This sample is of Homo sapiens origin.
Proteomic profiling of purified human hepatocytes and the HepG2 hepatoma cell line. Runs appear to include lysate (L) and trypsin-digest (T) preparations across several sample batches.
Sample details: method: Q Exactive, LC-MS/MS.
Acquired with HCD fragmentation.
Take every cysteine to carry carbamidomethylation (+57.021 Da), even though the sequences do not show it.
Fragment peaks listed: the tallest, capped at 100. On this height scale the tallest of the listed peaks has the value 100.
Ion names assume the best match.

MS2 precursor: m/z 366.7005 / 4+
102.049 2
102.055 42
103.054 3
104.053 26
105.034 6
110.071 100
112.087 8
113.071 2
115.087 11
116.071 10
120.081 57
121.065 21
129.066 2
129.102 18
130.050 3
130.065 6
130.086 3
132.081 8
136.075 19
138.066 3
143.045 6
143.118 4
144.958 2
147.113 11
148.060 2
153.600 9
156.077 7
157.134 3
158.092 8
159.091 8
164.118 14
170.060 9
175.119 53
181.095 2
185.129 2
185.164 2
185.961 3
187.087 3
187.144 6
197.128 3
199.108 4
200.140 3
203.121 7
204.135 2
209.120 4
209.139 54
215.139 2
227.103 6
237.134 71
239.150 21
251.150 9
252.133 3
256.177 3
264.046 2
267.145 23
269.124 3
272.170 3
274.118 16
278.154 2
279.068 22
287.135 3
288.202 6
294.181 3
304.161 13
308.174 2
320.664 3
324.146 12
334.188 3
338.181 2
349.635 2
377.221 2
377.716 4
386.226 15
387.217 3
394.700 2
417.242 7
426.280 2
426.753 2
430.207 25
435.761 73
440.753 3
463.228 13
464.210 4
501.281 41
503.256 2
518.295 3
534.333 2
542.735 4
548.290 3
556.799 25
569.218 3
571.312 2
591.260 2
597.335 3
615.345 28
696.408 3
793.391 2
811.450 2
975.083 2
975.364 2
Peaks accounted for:
mz,ion
102.055,Imm-E
104.053,Imm-M
110.071,Imm-H
112.087,Imm-R-NH3
158.092,y1-NH3
175.119,y1
181.095,internal-PT-H2O
187.144,internal-TL-CO
197.128,internal-VP
199.108,internal-PT
209.139,a2
215.139,internal-TL
227.103,internal-PE
237.134,b2
256.177,internal-VR
287.135,y2-NH3
304.161,y2
308.174,y5²⁺
334.188,b3
377.221,y6-H2O²⁺
377.716,y6-NH3²⁺
386.226,y6²⁺
387.217,internal-MVR
417.242,y3
426.753,y7-H2O²⁺
435.761,y7²⁺
463.228,b4
501.281,y8²⁺
518.295,y4
556.799,y9-H2O²⁺
597.335,y5-H2O
615.345,y5
Putative IDs:
- HVPEMVRPTLER (confident)
Mods: none | Formula: C63H106N20O18S | Intensity explained: 57% | Bond coverage: 10 of 11 | Protein: Aldo-keto reductase family 1 member D1 (AKR1D1, P51857) | Precursor neutral mass: 1462.773 Da | Stretches of unproven order: H1-V2